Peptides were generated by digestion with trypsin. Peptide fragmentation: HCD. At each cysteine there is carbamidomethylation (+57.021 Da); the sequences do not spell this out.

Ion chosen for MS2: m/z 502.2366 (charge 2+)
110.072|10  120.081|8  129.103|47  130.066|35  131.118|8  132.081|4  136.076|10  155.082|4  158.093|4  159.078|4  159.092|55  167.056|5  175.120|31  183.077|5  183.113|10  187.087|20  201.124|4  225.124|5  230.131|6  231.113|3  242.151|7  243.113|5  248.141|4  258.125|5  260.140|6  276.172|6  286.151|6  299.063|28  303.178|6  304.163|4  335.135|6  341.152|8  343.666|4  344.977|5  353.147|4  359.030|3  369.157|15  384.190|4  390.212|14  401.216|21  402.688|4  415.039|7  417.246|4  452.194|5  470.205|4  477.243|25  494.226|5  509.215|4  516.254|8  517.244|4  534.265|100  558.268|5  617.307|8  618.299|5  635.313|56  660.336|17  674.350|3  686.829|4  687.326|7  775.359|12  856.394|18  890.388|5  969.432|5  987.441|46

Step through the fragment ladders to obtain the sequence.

The 2+ precursor at m/z 502.2366 corresponds to a neutral mass of 1002.459 Da.

For the y series, read from the C-terminus and start from water plus a proton (19.018):
y1 175.120: +156.102 = R
y2 303.178: +128.058 = Q
y3 390.212: +87.034 = S
y4 477.243: +87.031 = S
y5 534.265: +57.022 = G
y6 635.313: +101.048 = T
Delta mass, final y ion to intact peptide (MH+): 368.15 = an unresolved gap

b ions: N-terminus first, starting mass one proton (1.007):
b(n) 183.077: +182.070 = an unresolved gap
b(n) 369.157: +186.080 = W
b(n) 470.205: +101.048 = T

Together the steps give [182.070 Da]WTGSSQR, with each open stretch written as its mass.

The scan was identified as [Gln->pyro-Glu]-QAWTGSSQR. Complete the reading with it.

Gap 182.070 -> [Gln->pyro-Glu]-QA (182.069)
Peptide mass: 1002.452 Da (calculated).

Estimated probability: 99%
Peak annotations: 155.082 -> a2; 158.093 -> y1-NH3; 159.078 -> internal-TG; 159.092 -> Imm-W; 175.120 -> y1; 183.077 -> b2; 230.131 -> internal-AW-CO; 258.125 -> internal-AW; 286.151 -> y2-NH3; 303.178 -> y2; 369.157 -> b3; 390.212 -> y3; 402.688 -> y7-NH3(2+); 452.194 -> b4-H2O; 470.205 -> b4; 477.243 -> y4; 509.215 -> b5-H2O; 516.254 -> y5-H2O; 517.244 -> y5-NH3; 534.265 -> y5; 617.307 -> y6-H2O; 635.313 -> y6